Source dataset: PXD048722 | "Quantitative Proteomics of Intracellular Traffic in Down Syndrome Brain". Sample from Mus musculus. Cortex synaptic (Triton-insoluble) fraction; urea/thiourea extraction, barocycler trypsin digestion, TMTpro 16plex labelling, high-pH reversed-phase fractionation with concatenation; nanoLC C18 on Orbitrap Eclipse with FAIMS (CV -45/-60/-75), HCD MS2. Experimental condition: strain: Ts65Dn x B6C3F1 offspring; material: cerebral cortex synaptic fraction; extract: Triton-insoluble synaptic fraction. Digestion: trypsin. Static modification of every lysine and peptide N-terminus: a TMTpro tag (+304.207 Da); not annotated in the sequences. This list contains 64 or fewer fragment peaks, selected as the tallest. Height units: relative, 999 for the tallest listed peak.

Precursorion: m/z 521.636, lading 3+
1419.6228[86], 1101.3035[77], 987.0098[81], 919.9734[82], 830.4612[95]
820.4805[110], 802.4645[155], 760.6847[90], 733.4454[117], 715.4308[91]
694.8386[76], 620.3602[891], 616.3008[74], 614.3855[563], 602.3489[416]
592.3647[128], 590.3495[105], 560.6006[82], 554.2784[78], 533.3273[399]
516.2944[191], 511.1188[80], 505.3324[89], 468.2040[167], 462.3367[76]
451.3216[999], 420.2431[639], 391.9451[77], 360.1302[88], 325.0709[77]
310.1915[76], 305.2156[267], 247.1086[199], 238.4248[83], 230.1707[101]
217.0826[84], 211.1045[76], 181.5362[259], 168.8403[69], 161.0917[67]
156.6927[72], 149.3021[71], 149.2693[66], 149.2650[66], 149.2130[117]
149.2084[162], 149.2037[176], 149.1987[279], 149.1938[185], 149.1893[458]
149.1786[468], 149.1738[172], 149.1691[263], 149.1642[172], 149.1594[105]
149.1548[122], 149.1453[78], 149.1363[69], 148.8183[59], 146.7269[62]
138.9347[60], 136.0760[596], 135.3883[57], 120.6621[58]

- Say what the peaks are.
  y1+ +K at 451.3216; y2+ +Y at 614.3855; y4+ +SE at 830.4612; b1+ +D at 420.2431; b2+ +I at 533.3273; b3+ +S at 620.3602; b4+ +L at 733.4454; b5+ +S at 820.4805; b3-H2O+ at 602.3489; b4-H2O+ at 715.4308; b5-H2O+ at 802.4645; a2+ at 505.3324; a3+ at 592.3647; int SE at 217.0826; Imm-Y at 136.0760; cleaved tag at 305.2156

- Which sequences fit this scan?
  DISLSEYK
Chance of being right: 99%
Alternative assignments: none

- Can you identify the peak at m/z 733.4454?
  The peak at m/z 733.4454 belongs to b4+, i.e. the first 4 residues (DISL), charge 1+.